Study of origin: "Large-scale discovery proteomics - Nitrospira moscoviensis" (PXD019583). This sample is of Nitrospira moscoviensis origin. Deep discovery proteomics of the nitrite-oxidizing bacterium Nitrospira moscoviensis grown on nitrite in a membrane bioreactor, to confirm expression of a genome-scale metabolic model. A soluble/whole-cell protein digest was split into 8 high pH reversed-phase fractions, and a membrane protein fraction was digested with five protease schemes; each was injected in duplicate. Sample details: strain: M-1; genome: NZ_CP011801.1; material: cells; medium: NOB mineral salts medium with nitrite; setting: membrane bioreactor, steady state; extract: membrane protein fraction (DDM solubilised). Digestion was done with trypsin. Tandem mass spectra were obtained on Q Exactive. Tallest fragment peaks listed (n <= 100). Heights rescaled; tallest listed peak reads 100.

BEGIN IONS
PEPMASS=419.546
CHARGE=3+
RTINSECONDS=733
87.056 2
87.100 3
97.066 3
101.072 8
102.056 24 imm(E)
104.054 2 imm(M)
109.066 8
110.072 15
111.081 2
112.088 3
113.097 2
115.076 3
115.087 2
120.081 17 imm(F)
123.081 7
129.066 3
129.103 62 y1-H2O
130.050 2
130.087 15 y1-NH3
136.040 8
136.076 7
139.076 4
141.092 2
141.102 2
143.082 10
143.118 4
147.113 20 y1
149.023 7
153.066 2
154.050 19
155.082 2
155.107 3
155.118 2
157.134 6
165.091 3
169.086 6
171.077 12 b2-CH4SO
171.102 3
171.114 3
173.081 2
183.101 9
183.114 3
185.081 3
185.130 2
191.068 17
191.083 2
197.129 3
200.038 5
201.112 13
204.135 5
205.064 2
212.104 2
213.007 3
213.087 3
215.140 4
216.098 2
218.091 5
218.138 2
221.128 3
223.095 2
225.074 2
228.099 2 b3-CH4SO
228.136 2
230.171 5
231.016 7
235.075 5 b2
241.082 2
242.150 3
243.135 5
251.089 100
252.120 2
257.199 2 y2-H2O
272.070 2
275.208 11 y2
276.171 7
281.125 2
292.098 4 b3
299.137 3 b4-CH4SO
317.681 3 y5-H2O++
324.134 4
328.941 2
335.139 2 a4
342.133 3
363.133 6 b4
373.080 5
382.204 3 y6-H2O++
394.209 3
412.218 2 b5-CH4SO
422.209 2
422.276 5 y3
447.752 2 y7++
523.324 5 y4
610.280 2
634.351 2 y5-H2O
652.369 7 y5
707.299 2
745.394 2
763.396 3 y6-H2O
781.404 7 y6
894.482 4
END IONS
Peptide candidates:
1. SM(+15.99)GALEETFKK: 99%
Mods: oxidation on M2
Formula: C54H89N13O19S
Protein: Stress-induced protein (NITMOv2_2080, A0A0K2GD28)
Residues: 39-49
Organism: Nitrospira moscoviensis